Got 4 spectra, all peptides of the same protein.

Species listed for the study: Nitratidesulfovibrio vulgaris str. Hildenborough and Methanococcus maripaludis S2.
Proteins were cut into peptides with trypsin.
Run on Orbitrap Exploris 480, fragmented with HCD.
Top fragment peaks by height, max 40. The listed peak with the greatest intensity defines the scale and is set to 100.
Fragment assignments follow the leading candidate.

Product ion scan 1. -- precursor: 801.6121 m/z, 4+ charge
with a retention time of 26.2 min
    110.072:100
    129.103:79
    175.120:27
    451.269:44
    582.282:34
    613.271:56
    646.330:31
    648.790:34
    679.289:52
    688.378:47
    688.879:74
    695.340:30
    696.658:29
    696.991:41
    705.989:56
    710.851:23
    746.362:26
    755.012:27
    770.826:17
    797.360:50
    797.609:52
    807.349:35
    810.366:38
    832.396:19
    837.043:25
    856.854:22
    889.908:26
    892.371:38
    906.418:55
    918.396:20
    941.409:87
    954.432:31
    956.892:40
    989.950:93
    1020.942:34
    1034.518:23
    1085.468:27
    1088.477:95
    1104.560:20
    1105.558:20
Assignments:
175.120 y1 +R
451.269 y3 +YL
695.340 y5 +ED
810.366 y6 +D
941.409 y7 +M
1088.477 y8 +F
613.271 y9^2 +H
648.790 y10^2 +A
770.826 y12^2 +DE
856.854 y14^2 +GD
892.371 y15^2 +A
956.892 y16^2 +E
1020.942 y17^2 +K
1085.468 y18^2 +E
679.289 b5
807.349 b6 +Q
906.418 b7 +V
1034.518 b8 +K
582.282 b9^2 +E
646.330 b10^2 +K
710.851 b11^2 +E
832.396 b14^2 +AGD
889.908 b15^2 +D
954.432 b16^2 +E
989.950 b17^2 +A
705.989 b18^3 +H
755.012 b19^3 +F
918.396 b23^3
797.360 prec-17^4
110.072 imm(H)
797.609 prec-17^4 isotope
Suggested sequence: MRFEDQVKEKEAGDDEAHFMDEDYLR
ID confidence: 99%

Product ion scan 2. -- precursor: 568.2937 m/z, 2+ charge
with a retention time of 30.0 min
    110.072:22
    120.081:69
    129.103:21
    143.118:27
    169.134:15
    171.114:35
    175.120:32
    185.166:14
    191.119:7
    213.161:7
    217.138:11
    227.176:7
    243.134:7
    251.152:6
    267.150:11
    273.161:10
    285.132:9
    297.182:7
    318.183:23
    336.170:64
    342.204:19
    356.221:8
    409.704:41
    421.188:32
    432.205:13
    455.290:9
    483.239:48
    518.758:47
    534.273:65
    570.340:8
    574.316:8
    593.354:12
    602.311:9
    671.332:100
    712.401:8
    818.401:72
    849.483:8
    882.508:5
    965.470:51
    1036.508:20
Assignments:
175.120 y1 +R
421.188 y3 +MD
534.273 y4 +I
671.332 y5 +H
336.170 y5^2
818.401 y6 +F
409.704 y6^2
965.470 y7 +F
483.239 y7^2
1036.508 y8 +A
518.758 y8^2
171.114 b2 +VA
318.183 b3 +F
602.311 b5 +FH
143.118 a2
574.316 a5
251.152 int(HI)
432.205 int(FFH)
110.072 imm(H)
120.081 imm(F)
Suggested sequence: VAFFHIMDR
ID confidence: 99%

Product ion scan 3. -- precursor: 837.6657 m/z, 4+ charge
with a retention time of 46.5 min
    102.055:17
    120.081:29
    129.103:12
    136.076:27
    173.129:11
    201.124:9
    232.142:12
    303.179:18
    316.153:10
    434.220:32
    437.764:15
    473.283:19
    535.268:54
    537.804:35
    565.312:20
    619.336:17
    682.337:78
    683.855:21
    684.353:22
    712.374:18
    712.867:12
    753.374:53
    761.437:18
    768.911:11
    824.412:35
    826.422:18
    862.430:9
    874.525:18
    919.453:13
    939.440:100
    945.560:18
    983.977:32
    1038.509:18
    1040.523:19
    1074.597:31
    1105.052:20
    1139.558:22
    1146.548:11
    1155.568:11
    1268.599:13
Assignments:
232.142 y2 +GR
303.179 y3 +A
434.220 y4 +M
535.268 y5 +T
682.337 y6 +F
753.374 y7 +A
824.412 y8 +A
939.440 y9 +D
1038.509 y10 +V
1139.558 y11 +T
1268.599 y12 +E
565.312 b5
761.437 b7 +PV
874.525 b8 +L
437.764 b8^2
945.560 b9 +A
473.283 b9^2
1074.597 b10 +E
537.804 b10^2
619.336 b11^2 +Y
683.855 b12^2 +E
712.374 b13^2 +G
768.911 b14^2 +L
826.422 b15^2 +D
919.453 b17^2 +AD
983.977 b18^2 +E
1040.523 b19^2 +L
1105.052 b20^2 +E
1155.568 b21^2 +T
173.129 int(TV-28)
201.124 int(TV)
316.153 int(TVD)
102.055 imm(E)
120.081 imm(F)
136.076 imm(Y)
684.353 b12^2 isotope
Suggested sequence: KHDIAPVLAEYEGLDADELETVDAAFTMAGR
ID confidence: 99%

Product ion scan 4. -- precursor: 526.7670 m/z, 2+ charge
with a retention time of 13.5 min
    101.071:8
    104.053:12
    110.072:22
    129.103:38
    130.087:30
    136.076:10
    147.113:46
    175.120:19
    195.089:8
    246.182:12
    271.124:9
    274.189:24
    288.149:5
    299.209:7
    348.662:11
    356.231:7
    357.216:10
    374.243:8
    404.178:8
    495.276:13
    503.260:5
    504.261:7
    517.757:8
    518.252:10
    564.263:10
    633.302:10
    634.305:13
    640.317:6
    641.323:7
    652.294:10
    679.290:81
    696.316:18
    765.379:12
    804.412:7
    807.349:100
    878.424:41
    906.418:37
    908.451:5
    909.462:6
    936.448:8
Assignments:
147.113 y1 +K
246.182 y2 +V
374.243 y3 +Q
765.379 y6 +FED
288.149 b2 +MR
564.263 b4 +FE
679.290 b5 +D
807.349 b6 +Q
404.178 b6^2
906.418 b7 +V
129.103 y1-18
130.087 y1-17
356.231 y3-18
357.216 y3-17
271.124 b2-17
878.424 a7
517.757 prec-18^2
518.252 prec-17^2
101.071 imm(Q)
104.053 imm(M)
Suggested sequence: MRFEDQVK
ID confidence: 99%
Probable second peptide in the scan: RYSPELGMHNDVR (3+, m/z 525.26): y1 175.120, y2 274.189, y4 503.260, b4 504.261, b5 633.302, y5 640.317

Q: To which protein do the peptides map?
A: Lysine--tRNA ligase (lysS, Q729H5, Nitratidesulfovibrio vulgaris).

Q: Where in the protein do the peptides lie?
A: KHDIAPVLAEYEGLDADELETVDAAFTMAGR (40-70), VAFFHIMDR (80-88), MRFEDQVK (434-441), MRFEDQVKEKEAGDDEAHFMDEDYLR (434-459).

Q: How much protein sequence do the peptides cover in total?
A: 66 of the 501 residues, or 13%.